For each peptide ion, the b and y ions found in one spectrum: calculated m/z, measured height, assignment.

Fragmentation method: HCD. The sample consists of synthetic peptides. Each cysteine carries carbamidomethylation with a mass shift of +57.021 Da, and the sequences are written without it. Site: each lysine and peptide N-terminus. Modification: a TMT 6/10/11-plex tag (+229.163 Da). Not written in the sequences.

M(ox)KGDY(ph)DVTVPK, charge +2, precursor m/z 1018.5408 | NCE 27
376.28 6 y1
473.33 100 y2
572.40 7 y3
673.44 6 y4
734.46 7 b2
772.51 14 y5
782.38 5 b9++
830.91 2 b10++
906.51 7 b4
1130.57 6 y7
1264.57 8 b6
1302.62 4 y9
1363.64 4 b7
1464.68 2 b8
1563.75 26 b9

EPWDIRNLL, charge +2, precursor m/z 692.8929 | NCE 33
245.19 1 y2
359.21 46 b1
456.27 1 b2
513.78 12 b6++
515.33 5 y4
570.80 5 b7++
627.35 7 b8++
628.41 100 y5
642.34 3 b3
743.44 2 y6
757.37 78 b4
870.46 3 b5
1026.57 22 y8

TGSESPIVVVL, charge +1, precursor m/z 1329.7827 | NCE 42
231.17 2 y2
331.22 31 b1
388.24 27 b2
475.27 51 b3
604.31 100 b4
691.35 76 b5
788.40 20 b6
901.48 36 b7
1000.55 10 b8
1099.62 1 b9

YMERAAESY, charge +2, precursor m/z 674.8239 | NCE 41
182.08 83 y1
269.11 52 y2
393.23 81 b1
405.21 56 b4++
440.73 7 b5++
469.19 4 y4
476.25 11 b6++
524.27 98 b2
540.77 41 b7++
584.29 17 b8++
653.32 100 b3
696.33 50 y6
825.37 13 y7
956.41 54 y8
1080.53 4 b7

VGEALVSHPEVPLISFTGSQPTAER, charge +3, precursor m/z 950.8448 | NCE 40
175.12 19 y1
304.16 3 y2
329.24 13 b1
375.20 3 y3
386.26 6 b2
476.25 1 y4
511.80 12 b8++
515.30 38 b3
560.32 2 b9++
573.30 14 y5
586.34 72 b4
624.84 21 b10++
674.38 5 b11++
699.42 100 b5
788.39 4 y7
798.49 64 b6
845.41 11 y8
885.52 72 b7
946.46 11 y9
1022.58 10 b8
1093.53 9 y10
1180.56 32 y11
1248.68 2 b10
1293.64 13 y12
1406.73 7 y13
1503.78 45 y14
1602.85 4 y15
1731.89 2 y16
1828.94 7 y17

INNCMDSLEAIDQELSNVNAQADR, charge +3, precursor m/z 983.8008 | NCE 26
175.12 21 y1
290.15 12 y2
343.25 8 b1
361.18 27 y3
489.24 34 y4
560.28 21 y5
674.32 70 y6
731.37 12 b4
773.39 25 y7
862.41 13 b5
887.43 41 y8
974.47 100 y9
1064.47 24 b7
1087.55 60 y10
1177.55 28 b8
1216.59 23 y11
1306.60 31 b9
1344.65 10 y12
1377.63 46 b10
1459.68 34 y13
1490.72 46 b11
1572.76 6 y14
1605.74 14 b12
1733.80 6 b13